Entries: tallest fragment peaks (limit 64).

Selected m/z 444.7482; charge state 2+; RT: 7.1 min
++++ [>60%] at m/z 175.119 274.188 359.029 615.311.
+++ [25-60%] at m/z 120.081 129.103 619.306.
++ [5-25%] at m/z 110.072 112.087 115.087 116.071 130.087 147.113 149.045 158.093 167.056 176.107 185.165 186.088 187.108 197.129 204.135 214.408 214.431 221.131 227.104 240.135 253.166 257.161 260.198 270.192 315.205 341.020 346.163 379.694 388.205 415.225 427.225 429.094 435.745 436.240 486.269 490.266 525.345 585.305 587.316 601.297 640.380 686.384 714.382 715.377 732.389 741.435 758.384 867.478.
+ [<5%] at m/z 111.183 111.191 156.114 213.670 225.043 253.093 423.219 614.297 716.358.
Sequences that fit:
1. LRESEVR	0.98
PTMs: none | Chemical formula: C36H65N13O13 | Calculated monoisotopic mass: 887.4825 Da | Error: -0.7 ppm | Share of listed intensity explained: 51%
Annotation: 274.188 = y2, 615.311 = b5, 175.119 = y1, 619.306 = y5, 587.316 = a5, 714.382 = b6, 253.166 = b2-NH3, 436.240 = p-NH3²⁺, 158.093 = y1-NH3, 758.384 = y6-NH3, 435.745 = p-H2O²⁺, 490.266 = y4, 686.384 = a6, 379.694 = y6-NH3²⁺, 112.087 = imm R-NH3, 486.269 = b4, 388.205 = y6²⁺, 257.161 = y2-NH3, 270.192 = b2, 601.297 = y5-H2O

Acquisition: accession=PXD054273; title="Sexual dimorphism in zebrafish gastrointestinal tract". The biological material was derived from Danio rerio. Sample conditions: material: gastrointestinal tract. Enzymatic digestion was performed using trypsin. Setup: Q Exactive HF, HCD.